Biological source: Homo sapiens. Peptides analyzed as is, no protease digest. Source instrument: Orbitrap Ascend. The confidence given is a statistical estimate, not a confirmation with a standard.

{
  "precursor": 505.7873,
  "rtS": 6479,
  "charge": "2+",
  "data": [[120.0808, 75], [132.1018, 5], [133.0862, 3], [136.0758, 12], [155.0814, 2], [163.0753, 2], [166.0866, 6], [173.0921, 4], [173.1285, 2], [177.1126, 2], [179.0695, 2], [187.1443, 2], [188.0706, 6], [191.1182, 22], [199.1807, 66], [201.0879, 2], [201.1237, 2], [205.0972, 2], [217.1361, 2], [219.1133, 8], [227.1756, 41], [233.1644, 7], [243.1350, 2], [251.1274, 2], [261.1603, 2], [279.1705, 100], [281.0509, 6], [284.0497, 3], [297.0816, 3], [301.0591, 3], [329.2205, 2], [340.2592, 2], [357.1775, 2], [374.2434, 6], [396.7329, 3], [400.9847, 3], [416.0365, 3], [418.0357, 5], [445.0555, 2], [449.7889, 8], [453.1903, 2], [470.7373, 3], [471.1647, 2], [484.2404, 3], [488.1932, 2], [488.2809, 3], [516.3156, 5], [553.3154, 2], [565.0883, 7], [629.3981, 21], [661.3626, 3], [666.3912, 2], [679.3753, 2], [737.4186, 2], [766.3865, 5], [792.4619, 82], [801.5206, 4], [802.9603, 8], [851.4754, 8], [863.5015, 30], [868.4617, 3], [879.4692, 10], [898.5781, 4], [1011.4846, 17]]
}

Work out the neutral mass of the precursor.
Take the m/z, subtract 1.00728, multiply what remains by 2, and you get 1009.560 Da.

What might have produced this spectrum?
FAYLRDLL
ID confidence: 99%

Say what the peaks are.
120.08 -> immonium F | 132.10 -> y1 | 136.08 -> immonium Y | 191.12 -> a2 | 219.11 -> b2 | 227.18 -> y2-H2O | 396.73 -> y6++ | 516.32 -> y4 | 629.40 -> y5 | 766.39 -> b6 | 792.46 -> y6 | 851.48 -> a7 | 863.50 -> y7 | 879.47 -> b7

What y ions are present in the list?
y1, y4, y5, y6 and y7.

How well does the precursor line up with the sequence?
Calculated m/z 505.7871 implies an error of +0.4 ppm.

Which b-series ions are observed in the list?
b2, b6 and b7.

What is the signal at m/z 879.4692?
Identity of m/z 879.4692: b7 - the first 7 residues (FAYLRDL), charge 1+.